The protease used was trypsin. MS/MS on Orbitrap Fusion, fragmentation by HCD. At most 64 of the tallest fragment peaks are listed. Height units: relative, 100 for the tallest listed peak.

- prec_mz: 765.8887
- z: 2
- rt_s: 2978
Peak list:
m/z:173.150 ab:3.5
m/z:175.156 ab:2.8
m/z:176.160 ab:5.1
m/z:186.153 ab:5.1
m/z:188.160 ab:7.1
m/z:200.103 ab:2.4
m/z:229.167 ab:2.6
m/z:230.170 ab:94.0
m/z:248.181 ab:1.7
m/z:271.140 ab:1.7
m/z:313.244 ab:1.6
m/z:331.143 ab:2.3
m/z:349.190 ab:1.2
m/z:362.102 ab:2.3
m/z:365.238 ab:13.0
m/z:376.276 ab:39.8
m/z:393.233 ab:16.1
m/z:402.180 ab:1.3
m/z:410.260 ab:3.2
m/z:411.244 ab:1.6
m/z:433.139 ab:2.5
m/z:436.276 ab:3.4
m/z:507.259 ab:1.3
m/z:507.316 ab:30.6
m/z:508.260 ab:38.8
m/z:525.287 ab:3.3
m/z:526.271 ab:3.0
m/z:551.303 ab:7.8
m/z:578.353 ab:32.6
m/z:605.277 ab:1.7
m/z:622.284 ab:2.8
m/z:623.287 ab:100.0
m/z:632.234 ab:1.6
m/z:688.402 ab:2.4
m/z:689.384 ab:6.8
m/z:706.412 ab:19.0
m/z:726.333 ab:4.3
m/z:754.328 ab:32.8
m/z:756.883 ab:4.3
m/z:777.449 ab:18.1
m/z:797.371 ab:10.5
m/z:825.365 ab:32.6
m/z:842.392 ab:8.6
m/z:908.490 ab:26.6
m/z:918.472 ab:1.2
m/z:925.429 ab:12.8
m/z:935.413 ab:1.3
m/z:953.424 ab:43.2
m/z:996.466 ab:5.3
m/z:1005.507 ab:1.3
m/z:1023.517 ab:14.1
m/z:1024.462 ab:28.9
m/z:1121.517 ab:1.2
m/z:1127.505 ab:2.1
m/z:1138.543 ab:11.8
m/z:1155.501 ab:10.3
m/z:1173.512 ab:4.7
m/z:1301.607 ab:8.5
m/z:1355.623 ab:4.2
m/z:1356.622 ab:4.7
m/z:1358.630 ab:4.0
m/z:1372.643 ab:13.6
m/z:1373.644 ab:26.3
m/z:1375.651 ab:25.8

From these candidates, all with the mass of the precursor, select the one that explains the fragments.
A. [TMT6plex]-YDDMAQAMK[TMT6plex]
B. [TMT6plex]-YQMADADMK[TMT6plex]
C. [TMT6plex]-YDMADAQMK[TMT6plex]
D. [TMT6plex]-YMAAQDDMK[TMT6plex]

Candidate A. Matching b and y ions: 16 for A, 6 for B, 10 for C and 6 for D.

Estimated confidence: 99%
Peak labels: 200.103 = AQ internal, 230.170 = intact tag, 271.140 = AQA internal, 331.143 = MAQ internal, 362.102 = DDM internal, 365.238 = a1, 376.276 = y1, 393.233 = b1, 402.180 = MAQA internal, 433.139 = DDMA internal, 507.316 = y2, 508.260 = b2, 578.353 = y3, 605.277 = b3-18, 623.287 = b3, 688.402 = y4-18, 689.384 = y4-17, 706.412 = y4, 726.333 = a4, 754.328 = b4, 756.883 = precursor-18(2+), 777.449 = y5, 797.371 = a5, 825.365 = b5, 908.490 = y6, 925.429 = a6, 935.413 = b6-18, 953.424 = b6, 996.466 = a7, 1005.507 = y7-18, 1023.517 = y7, 1024.462 = b7, 1121.517 = y8-17, 1127.505 = a8, 1138.543 = y8, 1155.501 = b8